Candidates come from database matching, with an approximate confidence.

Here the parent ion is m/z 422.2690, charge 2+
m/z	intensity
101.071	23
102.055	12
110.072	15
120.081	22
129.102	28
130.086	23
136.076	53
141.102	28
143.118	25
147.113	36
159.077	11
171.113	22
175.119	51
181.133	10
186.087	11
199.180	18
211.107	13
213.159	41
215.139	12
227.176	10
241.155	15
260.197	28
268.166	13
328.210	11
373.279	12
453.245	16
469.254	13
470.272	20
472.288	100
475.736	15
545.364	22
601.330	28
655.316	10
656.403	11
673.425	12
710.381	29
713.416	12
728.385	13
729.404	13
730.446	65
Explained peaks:
147.113	y1 +K
260.197	y2 +L
373.279	y3 +I
545.364	y5 +AT
673.425	y6 +Q
730.446	y7 +G
171.113	b2 +LG
129.102	y1-H2O
130.086	y1-NH3
656.403	y6-NH3
328.210	y6-H2O++
713.416	y7-NH3
453.245	b5-H2O
143.118	a2
101.071	immonium Q
Leading candidate: LGQATILK
Estimated confidence: very high, 99%
PTMs: none
Molecular formula: C38H70N10O11
Matched intensity: 38%
Bonds covered: 6 of 7
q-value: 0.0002
Protein: Proliferating cell nuclear antigen (PCNA, P17917)
Position in protein: 6-13
Organism: Drosophila melanogaster

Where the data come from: The specimen is from Drosophila melanogaster. Proteolysis was carried out with trypsin. The instrument was Q Exactive, and the fragmentation method was HCD.